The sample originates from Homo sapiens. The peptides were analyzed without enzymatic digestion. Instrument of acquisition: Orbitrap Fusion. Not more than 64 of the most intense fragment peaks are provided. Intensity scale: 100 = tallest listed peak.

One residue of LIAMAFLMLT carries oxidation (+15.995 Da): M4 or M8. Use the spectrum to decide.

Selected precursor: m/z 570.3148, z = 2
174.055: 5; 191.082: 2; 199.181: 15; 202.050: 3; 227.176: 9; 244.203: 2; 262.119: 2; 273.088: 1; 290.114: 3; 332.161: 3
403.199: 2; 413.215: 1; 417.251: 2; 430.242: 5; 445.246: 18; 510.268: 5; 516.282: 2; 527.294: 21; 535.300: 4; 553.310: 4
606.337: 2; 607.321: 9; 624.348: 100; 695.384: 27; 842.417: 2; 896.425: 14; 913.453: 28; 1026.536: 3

The modification is on M4: LIAM[+15.9949]AFLMLT. Fits M4, not M8: b4 at 445.246, y5 at 624.348 and y6 at 695.384.

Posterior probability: 0.90
Not ruled out: IIAMSTIFIM, probability 0.10
Peak identities (top candidate): 199.181: a2, 227.176: b2, 332.161: IAM[+15.9949] internal, 403.199: IAM[+15.9949]A internal, 417.251: a4, 445.246: b4, 516.282: b5, 606.337: y5-H2O, 624.348: y5, 695.384: y6, 842.417: y7, 913.453: y8, 1026.536: y9